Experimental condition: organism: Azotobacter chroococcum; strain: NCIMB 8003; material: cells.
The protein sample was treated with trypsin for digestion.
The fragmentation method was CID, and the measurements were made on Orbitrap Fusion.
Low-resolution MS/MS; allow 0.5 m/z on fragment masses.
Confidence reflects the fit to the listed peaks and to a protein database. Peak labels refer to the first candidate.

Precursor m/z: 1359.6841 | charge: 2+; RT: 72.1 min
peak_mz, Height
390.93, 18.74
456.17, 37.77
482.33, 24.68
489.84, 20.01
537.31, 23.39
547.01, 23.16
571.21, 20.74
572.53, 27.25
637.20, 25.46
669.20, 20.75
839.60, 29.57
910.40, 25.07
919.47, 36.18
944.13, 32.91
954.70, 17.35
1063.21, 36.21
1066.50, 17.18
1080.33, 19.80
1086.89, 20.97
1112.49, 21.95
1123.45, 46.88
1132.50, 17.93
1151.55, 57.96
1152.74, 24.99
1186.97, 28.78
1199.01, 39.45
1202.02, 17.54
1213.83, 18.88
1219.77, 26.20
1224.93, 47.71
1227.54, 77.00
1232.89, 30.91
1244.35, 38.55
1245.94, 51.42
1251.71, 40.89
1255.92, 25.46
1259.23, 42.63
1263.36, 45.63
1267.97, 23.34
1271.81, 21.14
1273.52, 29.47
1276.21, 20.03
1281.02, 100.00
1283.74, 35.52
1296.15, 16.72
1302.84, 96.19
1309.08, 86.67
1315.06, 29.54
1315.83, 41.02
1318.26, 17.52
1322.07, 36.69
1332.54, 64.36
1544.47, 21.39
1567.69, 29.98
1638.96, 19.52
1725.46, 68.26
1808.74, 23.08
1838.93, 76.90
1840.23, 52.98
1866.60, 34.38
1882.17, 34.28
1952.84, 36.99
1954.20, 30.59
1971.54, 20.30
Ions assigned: 839.60 = y7, 910.40 = y8, 1080.33 = y10, 1151.55 = y11, 1725.46 = y16, 1838.93 = y17, 1281.02 = y24^2+, 571.21 = b6, 1567.69 = b15, 1638.96 = b16, 1808.74 = b18, 1271.81 = y24-18^2+, 1219.77 = b12-18, 1152.74 = y11 13C
Peptide call: ASNQGIPVILDEQSDAGLAYSDAVER
Probability correct: 0.90
Neutral mass: 2717.354 Da
Residues the ladder does not order: A1-S2, N3-I6, P7-I9, D11-D15, G17-L18, Y20-R26